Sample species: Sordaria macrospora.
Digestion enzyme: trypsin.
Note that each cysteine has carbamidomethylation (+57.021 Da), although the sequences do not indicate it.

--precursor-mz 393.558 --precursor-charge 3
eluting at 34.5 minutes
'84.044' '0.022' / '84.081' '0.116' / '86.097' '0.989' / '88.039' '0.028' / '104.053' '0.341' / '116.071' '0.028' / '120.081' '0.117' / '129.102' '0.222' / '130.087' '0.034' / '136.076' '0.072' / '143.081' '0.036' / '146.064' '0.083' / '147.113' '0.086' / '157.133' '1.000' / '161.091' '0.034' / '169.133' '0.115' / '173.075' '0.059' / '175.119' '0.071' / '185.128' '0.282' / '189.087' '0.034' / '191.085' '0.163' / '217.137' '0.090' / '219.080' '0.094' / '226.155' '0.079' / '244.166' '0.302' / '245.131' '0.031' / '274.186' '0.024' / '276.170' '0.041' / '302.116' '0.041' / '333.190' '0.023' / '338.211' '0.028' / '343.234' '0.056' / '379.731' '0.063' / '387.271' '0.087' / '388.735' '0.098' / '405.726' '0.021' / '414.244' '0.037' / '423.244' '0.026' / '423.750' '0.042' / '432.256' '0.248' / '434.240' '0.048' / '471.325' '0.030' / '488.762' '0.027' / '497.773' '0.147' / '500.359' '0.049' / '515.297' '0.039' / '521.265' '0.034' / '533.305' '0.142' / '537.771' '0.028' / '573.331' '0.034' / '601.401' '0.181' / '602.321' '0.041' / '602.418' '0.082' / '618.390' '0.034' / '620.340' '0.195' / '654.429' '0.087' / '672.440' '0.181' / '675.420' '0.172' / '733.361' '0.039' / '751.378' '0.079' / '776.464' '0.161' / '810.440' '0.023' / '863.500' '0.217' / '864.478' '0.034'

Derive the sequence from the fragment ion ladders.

Precursor m/z 393.558 at 3+ works out to 1177.652 Da neutral mass.

y ions, from the C-terminus, starting at water plus a proton (19.018):
y1 147.113: +128.095 = K
y2 244.166: +97.053 = P
y3 343.234: +99.068 = V
y4 471.325: +128.091 = K
y5 618.390: +147.065 = F
y6 675.420: +57.030 = G
y7 776.464: +101.044 = T
y8 863.500: +87.036 = S
End of the y ladder to MH+: 315.16 = a gap of unknown composition

That gives {315.16}STGFKVPK; these steps do not settle the rest.

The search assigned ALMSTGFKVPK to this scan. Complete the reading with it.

315.16 = ALM (calculated 315.162)
Total: 1177.653 Da calculated, 1177.652 Da from the precursor.

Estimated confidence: confident
Peak annotations: Imm-K-NH3 84.081, Imm-L/I 86.097, Imm-M 104.053, Imm-F 120.081, y1-H2O 129.102, y1-NH3 130.087, y1 147.113, a2 157.133, int ST-CO 161.091, b2 185.128, int ST 189.087, int MS-CO 191.085, int LM-CO 217.137, int MS 219.080, y2-H2O 226.155, y2 244.166, int LM 245.131, int FK 276.170, int GFK 333.190, y6++ 338.211, y3 343.234, y7-H2O++ 379.731, y7++ 388.735, y8-H2O++ 423.244, y8++ 432.256, int TGFK 434.240, y4 471.325, y9-H2O++ 488.762, y9++ 497.773, y5 618.390, y6 675.420, y7 776.464, y8 863.500
Probable second peptide in the scan: IATLIVR, charge 2, m/z 393.27; its peaks: y1 175.119, y2 274.186, y3 387.271, y4 500.359, y5 601.401, y6 672.440